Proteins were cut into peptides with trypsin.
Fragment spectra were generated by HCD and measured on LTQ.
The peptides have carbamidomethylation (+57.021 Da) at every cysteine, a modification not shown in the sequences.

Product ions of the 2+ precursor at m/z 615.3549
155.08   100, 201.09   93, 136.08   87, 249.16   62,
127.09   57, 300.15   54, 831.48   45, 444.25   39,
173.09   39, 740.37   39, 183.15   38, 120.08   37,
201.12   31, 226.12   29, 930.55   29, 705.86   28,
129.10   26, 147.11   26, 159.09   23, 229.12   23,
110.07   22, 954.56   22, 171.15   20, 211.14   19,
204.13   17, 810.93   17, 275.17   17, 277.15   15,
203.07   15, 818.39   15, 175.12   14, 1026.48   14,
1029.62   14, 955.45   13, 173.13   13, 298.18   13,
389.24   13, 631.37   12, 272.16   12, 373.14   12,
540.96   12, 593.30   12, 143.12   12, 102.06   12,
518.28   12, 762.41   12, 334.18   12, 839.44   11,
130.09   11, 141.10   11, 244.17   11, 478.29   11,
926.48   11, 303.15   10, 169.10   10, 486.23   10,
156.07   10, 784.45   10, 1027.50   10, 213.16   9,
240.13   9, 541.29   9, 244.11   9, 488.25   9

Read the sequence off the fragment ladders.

The 2+ precursor ion, m/z 615.3549, has neutral mass 1228.695 Da.

Stepping through the y ions from the C-terminus, beginning from water plus a proton (19.018):
y1 147.11: +128.09 = K
y3 389.24: +242.13 = a mass that would fit E + L/I, or K + N
y4 518.28: +129.04 = E
y5 631.37: +113.09 = L/I
y7 831.48: +200.11 = a mass that would fit L/I + S, or T + V
y8 930.55: +99.07 = V
y9 1029.62: +99.07 = V
Subtracting the last y ion from MH+: 200.08 = a mass that would fit A + E

b series, N-terminal end first, starting from the mass of a proton (1.007):
b2 201.09: +200.08 = a mass that would fit A + E
b3 300.15: +99.06 = V
b ion 954.56: +654.41 = a gap, left open
From the end of the b ladder to the whole peptide (MH+, less water): 257.13 = a mass that would fit A + W, or E + K, or R + T

Between the cleavages of b 954.56 and y 389.24, by the precursor mass: 113.09 = L/I
Between the cleavages of b 954.56 and y 147.11, by the precursor mass: 129.04 = E

Reading, N- to C-terminus: {200.08}VV{200.11}LELEK (unresolved stretches are given as masses). L is written for L/I.

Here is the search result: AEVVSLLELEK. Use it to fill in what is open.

200.08: AE, 200.080 by calculation
200.11: SL, 200.116 by calculation
Whole peptide: calculated 1228.691 Da, measured 1228.695.

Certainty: 99%
Fragment matches: imm E at 102.06 | y1-H2O+ at 129.10 | y1-NH3+ at 130.09 | y1+ at 147.11 | a2+ at 173.09 | b2+ at 201.09 | a3+ at 272.16 | b3+ at 300.15 | y3+ at 389.24 | y4+ at 518.28 | y5+ at 631.37 | y7+ at 831.48 | y8+ at 930.55 | b9+ at 954.56 | y9+ at 1029.62
Probable co-eluting peptide: GPAPLSLALAHADIDEAGK, 3+, precursor 616.00. Ions: b2+ at 155.08 | y2+ at 204.13 | b3+ at 226.12 | y3+ at 275.17 | y8+ at 818.39 | y9+ at 955.45 | y10+ at 1026.48